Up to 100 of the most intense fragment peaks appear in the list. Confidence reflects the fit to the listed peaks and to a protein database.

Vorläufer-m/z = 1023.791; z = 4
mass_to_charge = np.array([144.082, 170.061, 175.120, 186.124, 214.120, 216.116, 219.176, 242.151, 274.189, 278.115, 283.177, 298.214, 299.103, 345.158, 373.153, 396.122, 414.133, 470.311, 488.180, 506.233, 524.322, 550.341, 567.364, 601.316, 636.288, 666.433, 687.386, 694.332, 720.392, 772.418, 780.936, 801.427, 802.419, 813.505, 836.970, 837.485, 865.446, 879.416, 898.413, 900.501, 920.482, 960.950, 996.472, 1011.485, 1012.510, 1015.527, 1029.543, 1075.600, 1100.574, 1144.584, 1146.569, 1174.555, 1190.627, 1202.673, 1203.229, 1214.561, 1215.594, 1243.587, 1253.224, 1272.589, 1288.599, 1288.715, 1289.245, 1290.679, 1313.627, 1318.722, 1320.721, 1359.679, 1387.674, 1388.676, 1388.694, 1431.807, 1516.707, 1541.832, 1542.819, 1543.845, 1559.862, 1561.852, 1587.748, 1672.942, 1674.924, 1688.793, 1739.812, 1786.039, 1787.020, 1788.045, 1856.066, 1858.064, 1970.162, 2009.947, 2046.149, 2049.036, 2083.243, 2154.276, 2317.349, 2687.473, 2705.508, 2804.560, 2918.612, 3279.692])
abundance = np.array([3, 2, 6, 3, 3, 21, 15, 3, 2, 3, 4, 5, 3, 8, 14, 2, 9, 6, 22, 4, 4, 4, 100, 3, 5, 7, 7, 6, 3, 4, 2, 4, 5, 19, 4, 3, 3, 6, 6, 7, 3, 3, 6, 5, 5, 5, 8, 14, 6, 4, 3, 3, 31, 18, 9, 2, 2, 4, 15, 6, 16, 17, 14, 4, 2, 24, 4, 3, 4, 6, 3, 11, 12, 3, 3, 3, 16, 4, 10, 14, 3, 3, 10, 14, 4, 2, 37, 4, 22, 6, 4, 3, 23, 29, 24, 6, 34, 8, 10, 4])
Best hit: (+57.02)-WEDPGKQLYNVEATSYALLALLQLKDFDFVPPVVR
Estimated confidence: fair, 65%
Next best: none found
Ions assigned: {"175.120": "y1+", "186.124": "int. GK", "214.120": "int. NV", "216.116": "a1+", "242.151": "int. QL", "274.189": "y2+", "278.115": "int. YN", "283.177": "int. PGK", "298.214": "int. ALL", "345.158": "a2+", "373.153": "b2+", "470.311": "y4+", "488.180": "b3+", "524.322": "int. PGKQL", "550.341": "y5-NH3+", "567.364": "y5+", "636.288": "b10-NH3++", "666.433": "y6+", "687.386": "int. PGKQLY", "694.332": "b11++", "813.505": "y7+", "836.970": "y14++", "879.416": "b15-H2O++", "898.413": "b7+", "960.950": "b16-H2O++", "996.472": "b17-H2O++", "1011.485": "b8+", "1075.600": "y9+", "1146.569": "a9+", "1174.555": "b9+", "1190.627": "y10+", "1202.673": "y21++", "1253.224": "y22++", "1288.599": "b10+", "1288.715": "y23++", "1318.722": "y11+", "1359.679": "a11+", "1387.674": "b11+", "1388.676": "b11+ 13C", "1431.807": "y12+", "1516.707": "b12+", "1541.832": "y13-H2O+", "1542.819": "y13-NH3+", "1559.862": "y13+", "1587.748": "b13+", "1672.942": "y14+", "1688.793": "b14+", "1786.039": "y15+", "1970.162": "y17+", "2009.947": "b17+", "2083.243": "y18+", "2154.276": "y19+", "2317.349": "y20+", "2687.473": "y24-H2O+", "2705.508": "y24+", "2804.560": "y25+", "2918.612": "y26+", "3279.692": "b28+"}

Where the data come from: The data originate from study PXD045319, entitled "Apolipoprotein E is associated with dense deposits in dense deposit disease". The sample was sourced from Homo sapiens. Digestion enzyme: trypsin.